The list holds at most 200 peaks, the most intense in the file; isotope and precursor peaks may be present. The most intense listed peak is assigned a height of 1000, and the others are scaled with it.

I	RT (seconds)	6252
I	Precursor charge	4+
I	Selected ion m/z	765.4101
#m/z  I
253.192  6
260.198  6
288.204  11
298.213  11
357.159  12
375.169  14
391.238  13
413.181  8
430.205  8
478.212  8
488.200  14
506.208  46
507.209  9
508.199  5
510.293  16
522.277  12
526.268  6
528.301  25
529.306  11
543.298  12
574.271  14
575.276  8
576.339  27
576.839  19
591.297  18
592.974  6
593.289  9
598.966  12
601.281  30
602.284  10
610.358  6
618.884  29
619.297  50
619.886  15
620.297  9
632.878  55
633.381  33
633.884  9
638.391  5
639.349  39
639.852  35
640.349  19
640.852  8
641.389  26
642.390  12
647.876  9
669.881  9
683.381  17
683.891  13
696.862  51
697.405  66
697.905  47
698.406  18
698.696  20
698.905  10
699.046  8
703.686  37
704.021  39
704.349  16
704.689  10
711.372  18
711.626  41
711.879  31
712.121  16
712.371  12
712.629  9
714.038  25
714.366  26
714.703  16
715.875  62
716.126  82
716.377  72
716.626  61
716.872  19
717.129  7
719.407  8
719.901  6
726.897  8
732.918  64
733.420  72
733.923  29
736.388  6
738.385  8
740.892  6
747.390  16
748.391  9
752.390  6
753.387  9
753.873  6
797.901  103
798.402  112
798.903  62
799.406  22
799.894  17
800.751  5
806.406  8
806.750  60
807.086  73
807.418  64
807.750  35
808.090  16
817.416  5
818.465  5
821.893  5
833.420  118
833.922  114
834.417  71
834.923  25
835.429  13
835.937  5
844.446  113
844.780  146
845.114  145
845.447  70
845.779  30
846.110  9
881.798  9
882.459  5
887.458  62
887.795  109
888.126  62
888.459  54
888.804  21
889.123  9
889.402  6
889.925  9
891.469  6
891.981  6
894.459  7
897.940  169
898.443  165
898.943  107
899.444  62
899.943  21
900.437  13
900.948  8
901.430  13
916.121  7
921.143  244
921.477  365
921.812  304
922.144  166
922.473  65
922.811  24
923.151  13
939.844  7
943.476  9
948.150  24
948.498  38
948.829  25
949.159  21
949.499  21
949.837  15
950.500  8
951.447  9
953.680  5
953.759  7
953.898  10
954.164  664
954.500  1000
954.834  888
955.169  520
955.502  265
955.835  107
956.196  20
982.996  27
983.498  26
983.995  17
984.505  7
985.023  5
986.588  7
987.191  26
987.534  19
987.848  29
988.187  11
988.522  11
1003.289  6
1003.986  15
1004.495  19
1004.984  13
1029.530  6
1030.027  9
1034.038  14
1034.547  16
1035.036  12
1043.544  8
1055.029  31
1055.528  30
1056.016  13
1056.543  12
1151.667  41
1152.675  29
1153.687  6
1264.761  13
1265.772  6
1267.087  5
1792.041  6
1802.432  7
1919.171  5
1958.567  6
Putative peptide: VVVTEIDPIKGLEAAMDGYAVMPIKEAAK, probability 0.99
Mods: none; Formula: C137H228N32O42S2; Monoisotopic mass: 3057.6130 Da; Explained intensity: 78%; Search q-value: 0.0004; Residues whose order the peaks leave open: D7-K10, A15-M16, G18-K29
Fragment matches: b3 = 298.213; b5-H2O = 510.293; b5 = 528.301; b5 M+1 = 529.306; b11++ = 576.339; b11++ M+1 = 576.839; y17+++ = 598.966; internal-PIKEAA = 610.358; b12++ = 632.878; b12++ M+1 = 633.381; b12++ M+2 = 633.884; internal-PIKGLE = 638.391; y12++ = 639.349; y12++ M+1 = 639.852; y12++ M+2 = 640.349; y12++ M+3 = 640.852; b6 = 641.389; b6 M+1 = 642.390; y13++ = 696.862; b13++ = 697.405; b13++ M+1 = 697.905; b13++ M+2 = 698.406; b13++ M+3 = 698.905; y27++++ = 715.875; y27++++ M+1 = 716.126; y27++++ M+2 = 716.377; y27++++ M+3 = 716.626; b14++ = 732.918; b14++ M+1 = 733.420; b14++ M+2 = 733.923; y14-NH3++ = 753.873; y15++ = 797.901; y15++ M+1 = 798.402; y15++ M+2 = 798.903; y15++ M+3 = 799.406; y23+++ = 806.750; y23+++ M+1 = 807.086; y23+++ M+2 = 807.418; y23+++ M+3 = 807.750; y16++ = 833.420; y16++ M+1 = 833.922; y16++ M+2 = 834.417; y16++ M+3 = 834.923; y24+++ = 844.446; y24+++ M+1 = 844.780; y24+++ M+2 = 845.114; y24+++ M+3 = 845.447; b17-H2O++ = 882.459; y25+++ = 887.458; y25+++ M+1 = 887.795; y25+++ M+2 = 888.126; y25+++ M+3 = 888.459; b17++ = 891.469; y17++ = 897.940; y17++ M+1 = 898.443; y17++ M+2 = 898.943; y17++ M+3 = 899.444; y26+++ = 921.143; y26+++ M+1 = 921.477; y26+++ M+2 = 921.812; y26+++ M+3 = 922.144; y27+++ = 954.164; y27+++ M+1 = 954.500; y27+++ M+2 = 954.834; y27+++ M+3 = 955.169; y19++ = 982.996; y19++ M+1 = 983.498; y19++ M+2 = 983.995; y19++ M+3 = 984.505; y28+++ = 987.191; y28+++ M+1 = 987.534; b11 = 1151.667; b11 M+1 = 1152.675; b11 M+2 = 1153.687; b12 = 1264.761; b12 M+1 = 1265.772

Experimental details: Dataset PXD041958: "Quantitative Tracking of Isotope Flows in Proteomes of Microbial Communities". The study develops a proteomic stable isotope probing method that identifies and quantifies 15N incorporation into thousands of proteins from microbial community samples. It was validated with acid mine drainage biofilm standards of known 15N enrichment and then used to follow 15N flow from established into regrowing biofilms over time. These runs are repeat injections of one dynamic SIP sample at the first time point. Experimental condition: organism: acid mine drainage microbial community; material: biofilm; time: time point 0; setting: laboratory bioreactor, 40 °C, aerobic. Proteins were proteolysed with trypsin. Instrument = LTQ Orbitrap Velos; fragmentation = CID.